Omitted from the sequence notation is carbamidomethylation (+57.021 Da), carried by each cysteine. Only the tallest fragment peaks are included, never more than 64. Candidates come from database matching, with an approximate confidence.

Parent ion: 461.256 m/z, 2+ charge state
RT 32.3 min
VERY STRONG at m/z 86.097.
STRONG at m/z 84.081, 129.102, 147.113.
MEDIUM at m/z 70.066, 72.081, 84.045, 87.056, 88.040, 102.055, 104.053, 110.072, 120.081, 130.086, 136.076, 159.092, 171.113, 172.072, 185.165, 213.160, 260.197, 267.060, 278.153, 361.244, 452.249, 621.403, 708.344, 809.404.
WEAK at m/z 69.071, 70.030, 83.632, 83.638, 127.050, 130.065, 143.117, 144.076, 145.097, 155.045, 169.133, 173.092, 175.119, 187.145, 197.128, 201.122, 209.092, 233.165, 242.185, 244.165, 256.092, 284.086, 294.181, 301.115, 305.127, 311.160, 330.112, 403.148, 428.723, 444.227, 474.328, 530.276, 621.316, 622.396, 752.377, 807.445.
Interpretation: NGEFITLK
Conf.: high
Modified residues: none | Share of listed intensity explained: 60% | Bonds covered: 6 of 7 | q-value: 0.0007 | Protein's organism: Psylliodes chrysocephalus | Neutral mass: 920.497 Da | Residues the ladder does not order: N1-G2
Ions assigned: immonium E-H2O (84.045), immonium K-NH3 (84.081), immonium L/I (86.097), a1 (87.056), immonium E (102.055), immonium F (120.081), y1-H2O (129.102), y1-NH3 (130.086), a2 (144.076), y1 (147.113), b2-NH3 (155.045), b2 (172.072), y2-H2O (242.185), y2 (260.197), b3-NH3 (284.086), b3 (301.115), y3 (361.244), p-H2O^2 (452.249), y4 (474.328), y5 (621.403)

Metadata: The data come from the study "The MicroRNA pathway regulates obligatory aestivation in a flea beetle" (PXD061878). Sample origin: Psylliodes chrysocephalus. Conditions of this sample: material: whole body, adult females (pool of 4). Cleavage enzyme: trypsin. The instrument was Q Exactive, and the fragmentation method was HCD.